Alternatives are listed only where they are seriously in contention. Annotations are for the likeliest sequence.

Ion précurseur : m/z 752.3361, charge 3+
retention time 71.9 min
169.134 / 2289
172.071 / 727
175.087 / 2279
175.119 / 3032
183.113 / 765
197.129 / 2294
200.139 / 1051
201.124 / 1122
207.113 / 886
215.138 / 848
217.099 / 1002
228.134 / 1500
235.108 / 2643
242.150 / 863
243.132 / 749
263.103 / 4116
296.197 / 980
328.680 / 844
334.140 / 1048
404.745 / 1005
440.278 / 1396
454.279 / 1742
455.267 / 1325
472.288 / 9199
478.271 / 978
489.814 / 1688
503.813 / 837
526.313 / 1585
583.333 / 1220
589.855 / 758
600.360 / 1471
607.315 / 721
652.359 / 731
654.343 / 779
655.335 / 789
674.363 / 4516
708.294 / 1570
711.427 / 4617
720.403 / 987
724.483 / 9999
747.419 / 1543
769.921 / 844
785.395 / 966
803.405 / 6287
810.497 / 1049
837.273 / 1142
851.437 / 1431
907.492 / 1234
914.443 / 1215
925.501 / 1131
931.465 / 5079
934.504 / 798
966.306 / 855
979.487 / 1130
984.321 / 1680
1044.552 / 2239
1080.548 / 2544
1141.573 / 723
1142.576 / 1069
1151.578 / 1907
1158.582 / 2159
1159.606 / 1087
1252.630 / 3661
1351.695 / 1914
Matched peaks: y1 at 175.119; y4 at 472.288; y5 at 674.363; y6 at 803.405; y7 at 931.465; y8 at 1044.552; y9 at 1158.582; b2 at 263.103; b3 at 334.140; b9 at 984.321; y4-H2O at 454.279; y4-NH3^2 at 228.134; y5-H2O^2 at 328.680; y6-H2O at 785.395; y7-NH3 at 914.443; y9-NH3 at 1141.573; a2 at 235.108; internal-TV-H2O at 183.113; internal-TV at 201.124; internal-LQ at 242.150
Assignment: FDASDEDGM[Oxidation]INLQEW[Oxidation]PTVR, 90%
Modifications: oxidation on M9 and oxidation on W15; Monoisotopic mass: 2253.9848 Da; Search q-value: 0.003; From protein: Alkaline phosphatase (Esi_0016_0048, D7FLI4); Species: Ectocarpus siliculosus; Stretches of unproven order: F1-D2, S4-M9, P16-V18

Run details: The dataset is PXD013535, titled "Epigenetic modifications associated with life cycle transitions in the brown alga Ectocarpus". The sample derives from Ectocarpus siliculosus. The study surveys histone post-translational modifications in the brown alga Ectocarpus by mass spectrometry of gel-purified histones. It combines this census with ChIP-seq and RNA-seq of sporophyte and gametophyte generations to relate histone marks to generation-biased gene expression. The deposited runs are identification runs. Sample details: strain: Ec32; material: histones from isolated nuclei; extract: acid-extracted histones, SDS-PAGE gel band, protease digest. Proteins were subjected to digestion with trypsin. MS instrument: Q Exactive HF-X | fragmentation: HCD.